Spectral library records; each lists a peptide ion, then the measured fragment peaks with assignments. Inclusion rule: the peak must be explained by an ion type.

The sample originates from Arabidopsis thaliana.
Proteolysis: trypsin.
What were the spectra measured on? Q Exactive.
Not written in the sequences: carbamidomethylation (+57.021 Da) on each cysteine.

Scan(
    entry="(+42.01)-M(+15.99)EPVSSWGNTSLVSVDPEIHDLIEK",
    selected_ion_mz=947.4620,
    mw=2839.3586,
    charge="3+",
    peaks={
    502.3257: (3, "y4"),
    515.2206: (5, "b4"),
    547.2990: (16, "y9²⁺"),
    592.2732: (4, "int(PEIHD)"),
    617.3506: (6, "y5"),
    697.8588: (5, "y12²⁺"),
    705.3547: (5, "int(PEIHDL)"),
    867.4941: (8, "y7"),
    983.5046: (12, "y18²⁺"),
    1076.5492: (10, "y19²⁺"),
    1093.5895: (100, "y9"),
    1111.5553: (6, "y20-NH3²⁺"),
    1120.0649: (11, "y20²⁺"),
    1163.5801: (19, "y21²⁺"),
    1208.6167: (52, "y10"),
    1261.6368: (25, "y23²⁺"),
    1307.6835: (21, "y11"),
    1394.7177: (91, "y12"),
    1493.7889: (52, "y13"),
    1693.9036: (27, "y15")
}
)
Est. probability: 99%

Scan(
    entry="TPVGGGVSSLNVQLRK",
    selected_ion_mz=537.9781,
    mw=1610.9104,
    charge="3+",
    peaks={
    379.2400: (7, "y6²⁺"),
    435.7844: (6, "y7²⁺"),
    479.3027: (5, "y8²⁺"),
    504.2944: (29, "y15³⁺"),
    522.8143: (17, "y9²⁺"),
    527.3278: (3, "y4-NH3"),
    544.3483: (36, "y4"),
    568.3083: (8, "b7"),
    572.3445: (3, "y10²⁺"),
    600.8585: (7, "y11²⁺"),
    629.3657: (24, "y12²⁺"),
    637.3330: (11, "b8-H2O"),
    643.4270: (25, "y5"),
    649.3623: (11, "y13-NH3²⁺"),
    657.8816: (100, "y13²⁺"),
    707.4106: (44, "y14²⁺"),
    724.3580: (14, "b9-H2O"),
    740.4396: (18, "y6-NH3"),
    757.4720: (63, "y6"),
    837.4516: (5, "b10-H2O"),
    853.5270: (5, "y7-NH3"),
    870.5563: (20, "y7"),
    940.5739: (8, "y8-NH3"),
    957.5875: (26, "y8"),
    969.4994: (6, "b11"),
    1027.6024: (10, "y9-NH3"),
    1044.6158: (76, "y9"),
    1314.7571: (11, "y13")
}
)
Est. probability: 99%

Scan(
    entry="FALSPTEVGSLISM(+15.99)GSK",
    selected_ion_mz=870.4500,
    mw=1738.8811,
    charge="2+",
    peaks={
    401.2182: (4, "b4-H2O"),
    461.2350: (5, "y5-CH4SO"),
    525.2382: (18, "y5"),
    574.3214: (2, "y6-CH4SO"),
    629.3367: (4, "y13-CH4SO²⁺"),
    638.3206: (6, "y6"),
    652.3348: (4, "y13-H2O²⁺"),
    661.3403: (30, "y13²⁺"),
    696.3461: (2, "y14-NH3²⁺"),
    704.8541: (6, "y14²⁺"),
    751.4014: (5, "y7"),
    774.4385: (3, "y8-CH4SO"),
    831.4557: (18, "y9-CH4SO"),
    838.4362: (7, "y8"),
    884.4570: (2, "b9-H2O"),
    895.4548: (43, "y9"),
    930.5268: (4, "y10-CH4SO"),
    994.5298: (21, "y10"),
    1059.5712: (6, "y11-CH4SO"),
    1123.5634: (15, "y11"),
    1160.6113: (4, "y12-CH4SO"),
    1224.6163: (17, "y12"),
    1257.6688: (50, "y13-CH4SO"),
    1303.6544: (8, "y13-H2O"),
    1321.6676: (100, "y13"),
    1344.7059: (13, "y14-CH4SO"),
    1408.7063: (39, "y14")
}
)
Est. probability: 99%

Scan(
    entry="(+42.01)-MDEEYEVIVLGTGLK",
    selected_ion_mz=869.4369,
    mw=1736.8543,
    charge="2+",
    peaks={
    374.1195: (35, "int(DEE)"),
    418.1276: (30, "b3"),
    475.2901: (39, "y5"),
    547.1757: (54, "b4"),
    588.3694: (45, "y6"),
    687.4464: (29, "y7"),
    800.5259: (45, "y8"),
    899.6000: (54, "y9"),
    1191.6989: (100, "y11")
}
)
Est. probability: 99%